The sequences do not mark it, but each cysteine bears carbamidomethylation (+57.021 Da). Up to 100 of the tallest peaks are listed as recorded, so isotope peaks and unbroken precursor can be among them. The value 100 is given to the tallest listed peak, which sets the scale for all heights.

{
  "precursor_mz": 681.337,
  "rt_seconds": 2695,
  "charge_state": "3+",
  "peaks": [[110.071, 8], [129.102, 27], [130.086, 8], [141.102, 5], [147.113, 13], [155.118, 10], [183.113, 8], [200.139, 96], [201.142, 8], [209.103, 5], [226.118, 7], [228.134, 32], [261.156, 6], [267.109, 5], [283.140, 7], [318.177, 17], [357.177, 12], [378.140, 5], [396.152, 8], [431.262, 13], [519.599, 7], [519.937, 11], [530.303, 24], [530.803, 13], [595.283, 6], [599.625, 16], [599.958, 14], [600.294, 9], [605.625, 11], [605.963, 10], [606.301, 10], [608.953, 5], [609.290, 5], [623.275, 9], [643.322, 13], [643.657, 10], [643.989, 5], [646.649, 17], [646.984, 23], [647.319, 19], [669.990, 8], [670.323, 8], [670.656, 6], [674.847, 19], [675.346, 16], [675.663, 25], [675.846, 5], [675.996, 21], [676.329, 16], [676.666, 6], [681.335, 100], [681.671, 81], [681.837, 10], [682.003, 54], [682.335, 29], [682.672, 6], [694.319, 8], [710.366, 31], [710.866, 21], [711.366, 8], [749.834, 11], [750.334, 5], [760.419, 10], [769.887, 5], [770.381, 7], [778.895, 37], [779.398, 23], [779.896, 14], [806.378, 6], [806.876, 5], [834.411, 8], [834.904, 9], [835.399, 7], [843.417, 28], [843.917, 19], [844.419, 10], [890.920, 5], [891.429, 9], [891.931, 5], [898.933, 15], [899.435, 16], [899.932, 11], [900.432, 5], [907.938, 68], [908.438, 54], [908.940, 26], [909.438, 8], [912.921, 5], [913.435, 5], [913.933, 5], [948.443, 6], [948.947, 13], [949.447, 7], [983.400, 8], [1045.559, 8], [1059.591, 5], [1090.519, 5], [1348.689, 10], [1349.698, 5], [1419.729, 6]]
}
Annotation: 147.113: y1 +K; 261.156: y2 +N; 318.177: y3 +G; 431.262: y4 +L; 1059.591: y9; 530.303: y9++; 1348.689: y12 +SSD; 674.847: y12++; 1419.729: y13 +A; 710.366: y13++; 778.895: y14++ +H; 843.417: y15++ +E; 907.938: y16++ +E; 605.625: y16+++; 643.322: y17+++ +I; 228.134: b2 +NI; 357.177: b3 +E; 623.275: b5 +EH; 694.319: b6 +A; 983.400: b9 +SSD; 749.834: b13++; 806.378: b14++ +I; 891.429: b16++ +LG; 948.443: b17++ +N; 129.102: y1-H2O; 130.086: y1-NH3; 769.887: y14-H2O++; 770.381: y14-NH3++; 834.411: y15-H2O++; 834.904: y15-NH3++; 898.933: y16-H2O++; 200.139: a2; 595.283: a5; 675.663: precursor-NH3+++; 681.335: precursor+++; 209.103: int. HA; 267.109: int. EH; 378.140: int. EEH-H2O; 396.152: int. EEH; 110.071: immonium H; 201.142: a2 13C; 530.803: y9++ 13C; 605.963: y16+++ 13C; 606.301: y16+++ 13C2; 643.657: y17+++ 13C; 643.989: y17+++ 13C2; 675.346: y12++ 13C; 675.846: y12++ 13C2; 675.996: precursor-NH3+++ 13C; 676.329: precursor-NH3+++ 13C2; 676.666: precursor-NH3+++ 13C3; 681.671: precursor+++ 13C; 682.003: precursor+++ 13C2; 682.335: precursor+++ 13C3; 710.866: y13++ 13C; 711.366: y13++ 13C2; 750.334: b13++ 13C; 779.398: y14++ 13C; 779.896: y14++ 13C2; 806.876: b14++ 13C; 835.399: y15-NH3++ 13C; 843.917: y15++ 13C; 844.419: y15++ 13C2; 891.931: b16++ 13C; 899.435: y16-H2O++ 13C; 899.932: y16-H2O++ 13C2; 900.432: y16-H2O++ 13C3; 908.438: y16++ 13C; 908.940: y16++ 13C2; 909.438: y16++ 13C3; 1349.698: y12 13C
Matches: {"NIEEHASSDVERMILGNK": "99%"}
Mods: none
Chemical formula: C84H140N26O31S
Calculated mass: 2040.9899 Da
Intensity explained: 83%
Cleavages seen: 12 of 17
Species: Homo sapiens
Observed mass: 2040.989 Da

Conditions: Sample organism: Homo sapiens. The digesting enzyme was trypsin. These are HCD spectra.